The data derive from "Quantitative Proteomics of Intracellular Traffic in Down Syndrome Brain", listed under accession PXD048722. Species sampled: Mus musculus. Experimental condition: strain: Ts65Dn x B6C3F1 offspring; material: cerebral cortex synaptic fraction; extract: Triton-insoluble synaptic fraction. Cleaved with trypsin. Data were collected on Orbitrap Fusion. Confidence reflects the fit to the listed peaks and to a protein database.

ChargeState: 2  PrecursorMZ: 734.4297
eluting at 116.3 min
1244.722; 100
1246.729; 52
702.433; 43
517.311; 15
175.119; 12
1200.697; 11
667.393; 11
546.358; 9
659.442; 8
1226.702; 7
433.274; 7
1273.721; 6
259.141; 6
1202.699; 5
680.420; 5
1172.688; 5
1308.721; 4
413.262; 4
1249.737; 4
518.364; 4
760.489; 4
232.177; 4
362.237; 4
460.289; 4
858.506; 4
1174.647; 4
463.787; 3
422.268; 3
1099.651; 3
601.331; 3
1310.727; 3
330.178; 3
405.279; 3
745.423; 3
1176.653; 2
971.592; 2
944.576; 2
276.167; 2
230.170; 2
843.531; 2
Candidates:
#1 [+304.2071]-GAILTTM[+15.9949]LATR (very strong, 99%)
PTMs: a TMTpro tag on the N-terminus and oxidation on M7 | Calculated mass: 1466.8451 Da | Explained intensity: 32% | Bond coverage: 8 of 10 | Neutral mass: 1466.845 Da
Interpreted peaks: 175.119 = y(1), 259.141 = y(2)-NH3, 276.167 = y(2), 330.178 = y(3)-NH3, 362.237 = b(1), 405.279 = a(2), 433.274 = b(2), 460.289 = y(4), 518.364 = a(3), 546.358 = b(3), 659.442 = b(4), 702.433 = parent-CH4SO++, 745.423 = y(7)-CH4SO, 760.489 = b(5), 843.531 = b(6)-H2O, 858.506 = y(8)-CH4SO, 944.576 = b(7)-CH4SO, 971.592 = y(9)-CH4SO